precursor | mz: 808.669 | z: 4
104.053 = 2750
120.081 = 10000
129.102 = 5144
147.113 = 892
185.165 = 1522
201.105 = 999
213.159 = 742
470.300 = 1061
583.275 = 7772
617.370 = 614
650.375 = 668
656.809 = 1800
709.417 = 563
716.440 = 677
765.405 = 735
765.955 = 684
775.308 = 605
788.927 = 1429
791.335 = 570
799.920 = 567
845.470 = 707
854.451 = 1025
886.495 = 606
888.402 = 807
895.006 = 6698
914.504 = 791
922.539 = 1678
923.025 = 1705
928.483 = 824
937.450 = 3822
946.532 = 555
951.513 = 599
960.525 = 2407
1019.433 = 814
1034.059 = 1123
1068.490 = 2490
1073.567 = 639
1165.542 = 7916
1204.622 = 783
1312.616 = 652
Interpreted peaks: 147.11 -> y1 +K; 650.38 -> y5; 765.41 -> y6 +D; 937.45 -> y8 +GD; 1068.49 -> y9 +M; 1165.54 -> y10 +P; 583.28 -> y10++; 1312.62 -> y11 +F; 656.81 -> y11++; 213.16 -> b2 +VL; 470.30 -> b4 +KE; 617.37 -> b5 +F; 716.44 -> b6 +V; 709.42 -> b12++; 765.96 -> b13++ +L; 895.01 -> b17++; 960.53 -> b18++ +M; 1034.06 -> b19++ +F; 129.10 -> y1-H2O; 946.53 -> b8-H2O; 886.50 -> b17-NH3++; 951.51 -> b18-H2O++; 1073.57 -> b20-H2O++; 185.17 -> a2; 104.05 -> imm M; 120.08 -> imm F
Candidate: VLKEFVFTRPVTLSGGGMFPMGDDMKLMK
Match confidence: 0.99
Elemental formula: C146H235N35O39S4
Theoretical neutral mass: 3230.6364 Da
Cleavages seen: 14 of 28
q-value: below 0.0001
Taxon: Akkermansia muciniphila
Order not fixed by the main ion series: V1-L2, K3-E4, F7-T12, S14-G17, G22-D23, M25-M28

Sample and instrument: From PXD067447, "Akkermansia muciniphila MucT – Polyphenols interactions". Origin (species): Akkermansia muciniphila ATCC BAA-835. The sample: strain: MucT (ATCC BAA-835); material: cells; medium: basal medium; treatment: vehicle control; time: 12 h. Digestion was done with trypsin. Recorded with HCD fragmentation (instrument: Orbitrap Exploris 480).